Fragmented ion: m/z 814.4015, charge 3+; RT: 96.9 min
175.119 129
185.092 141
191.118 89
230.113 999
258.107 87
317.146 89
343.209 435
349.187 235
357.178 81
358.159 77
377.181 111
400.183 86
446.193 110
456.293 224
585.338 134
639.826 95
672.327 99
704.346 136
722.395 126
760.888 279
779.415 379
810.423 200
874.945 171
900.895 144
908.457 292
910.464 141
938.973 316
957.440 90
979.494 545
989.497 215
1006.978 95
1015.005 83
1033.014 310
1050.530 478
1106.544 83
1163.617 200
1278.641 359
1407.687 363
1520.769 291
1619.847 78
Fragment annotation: {"y1": 175.119, "b3": 230.113, "int(GAE)": 258.107, "int(STGA)": 317.146, "y3": 343.209, "a4": 349.187, "int(GAEV)": 357.178, "int(LED)": 358.159, "b4": 377.181, "y4": 456.293, "y5": 585.338, "y12^2+": 639.826, "y13^2+": 704.346, "y6": 722.395, "y14^2+": 760.888, "y7": 779.415, "y15^2+": 810.423, "y16^2+": 874.945, "y8": 908.457, "y17^2+": 910.464, "y18^2+": 938.973, "y9": 979.494, "y19^2+": 989.497, "y20^2+": 1033.014, "y10": 1050.530, "y21^2+": 1106.544, "y11": 1163.617, "y12": 1278.641, "y13": 1407.687, "y14": 1520.769, "y15": 1619.847}
Call: TGAFSTGAEVLEDLAAEGHELPAR - 0.99
PTMs: none
Chemical formula: C105H165N29O38
Monoisotopic mass: 2440.1870 Da
Protein's organism: Paracoccus denitrificans
Neutral mass: 2440.183 Da
Stretches of unproven order: T1-A3, P22-A23

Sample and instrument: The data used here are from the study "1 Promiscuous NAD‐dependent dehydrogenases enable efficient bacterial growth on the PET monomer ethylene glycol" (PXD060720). The specimen is from Paracoccus denitrificans SD1. Sample details: material: cells. Digestion enzyme: trypsin. Peptides were fragmented with HCD and the spectra were recorded on Orbitrap Exploris 480.